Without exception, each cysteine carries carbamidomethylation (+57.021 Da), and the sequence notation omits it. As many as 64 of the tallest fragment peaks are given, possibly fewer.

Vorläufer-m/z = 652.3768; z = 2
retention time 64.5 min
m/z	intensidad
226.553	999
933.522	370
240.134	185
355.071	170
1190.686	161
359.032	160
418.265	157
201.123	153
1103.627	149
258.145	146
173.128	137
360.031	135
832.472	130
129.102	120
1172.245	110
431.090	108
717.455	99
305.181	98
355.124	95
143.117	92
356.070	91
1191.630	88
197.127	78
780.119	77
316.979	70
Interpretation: ISGITN(+0.98)SVILGTK
Probability correct: 98%
Chemical formula: C57H102N14O20; Explained intensity: 42%; Bond coverage: 7 of 12; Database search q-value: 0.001; Protein match: Uncharacterized protein (SAMN02745226_00741, A0A1M7SCH4); Location: 86-98; Taxon: Fervidobacterium gondwanense; Order not shown by the fragments: I1-S2, S7-I9, G11-K13
Marked peaks: 129.102 y(1)-H2O; 173.128 a(2); 201.123 b(2); 240.134 b(3)-H2O; 258.145 b(3); 305.181 y(3); 418.265 y(4); 717.455 y(7); 832.472 y(8); 933.522 y(9); 1103.627 y(11)

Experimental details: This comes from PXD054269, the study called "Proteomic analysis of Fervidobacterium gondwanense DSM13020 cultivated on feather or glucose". The biological material was derived from Fervidobacterium gondwanense DSM 13020. The sample: strain: DSM 13020; genome: CP126501. Enzymatic digestion was performed using trypsin. Run on Orbitrap Exploris 480.